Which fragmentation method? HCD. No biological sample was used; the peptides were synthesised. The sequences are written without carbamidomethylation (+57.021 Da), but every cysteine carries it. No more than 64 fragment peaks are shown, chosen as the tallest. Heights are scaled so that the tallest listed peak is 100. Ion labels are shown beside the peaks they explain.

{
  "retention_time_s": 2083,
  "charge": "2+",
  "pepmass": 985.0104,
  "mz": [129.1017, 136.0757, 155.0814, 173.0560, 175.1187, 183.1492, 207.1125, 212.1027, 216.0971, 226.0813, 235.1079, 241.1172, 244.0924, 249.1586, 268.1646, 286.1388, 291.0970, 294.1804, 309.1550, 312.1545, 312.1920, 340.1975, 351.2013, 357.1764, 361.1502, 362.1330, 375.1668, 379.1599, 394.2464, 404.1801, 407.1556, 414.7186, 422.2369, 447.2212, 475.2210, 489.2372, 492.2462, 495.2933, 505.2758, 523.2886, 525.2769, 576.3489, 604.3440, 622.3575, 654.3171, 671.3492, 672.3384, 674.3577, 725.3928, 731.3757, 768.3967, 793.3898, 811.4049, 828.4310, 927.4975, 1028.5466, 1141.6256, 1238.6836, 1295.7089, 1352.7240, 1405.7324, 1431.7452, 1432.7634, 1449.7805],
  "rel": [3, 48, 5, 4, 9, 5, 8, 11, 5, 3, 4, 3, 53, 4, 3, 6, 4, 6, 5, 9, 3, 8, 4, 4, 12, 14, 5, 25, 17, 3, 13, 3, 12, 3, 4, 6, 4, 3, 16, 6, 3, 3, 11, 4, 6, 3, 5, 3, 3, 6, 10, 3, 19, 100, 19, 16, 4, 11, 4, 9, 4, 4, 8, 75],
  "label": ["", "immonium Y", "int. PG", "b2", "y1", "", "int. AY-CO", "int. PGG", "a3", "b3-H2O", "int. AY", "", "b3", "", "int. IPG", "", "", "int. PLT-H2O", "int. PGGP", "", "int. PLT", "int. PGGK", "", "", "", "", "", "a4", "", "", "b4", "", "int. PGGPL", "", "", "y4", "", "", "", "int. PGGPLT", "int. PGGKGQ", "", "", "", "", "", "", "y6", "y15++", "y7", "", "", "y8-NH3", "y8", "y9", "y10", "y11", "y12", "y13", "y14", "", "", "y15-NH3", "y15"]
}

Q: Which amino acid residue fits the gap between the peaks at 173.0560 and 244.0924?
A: The step is 71.0364; alanine (A) has residue mass 71.0371 and matches it.

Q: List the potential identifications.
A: GDAYIPGGPLTVPGGKGQER
Estimated confidence: almost certain

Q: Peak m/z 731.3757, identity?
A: The ion at m/z 731.3757 is y7, corresponding to the last 7 residues (GGKGQER), charge 1+.

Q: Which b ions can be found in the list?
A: b2, b3 and b4.

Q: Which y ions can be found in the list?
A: y1, y4, y6, y7, y8, y9, y10, y11, y12, y13, y14 and y15.

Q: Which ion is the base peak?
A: Ion: y8. m/z: 828.4310. Corresponds to the last 8 residues (PGGKGQER), charge 1+.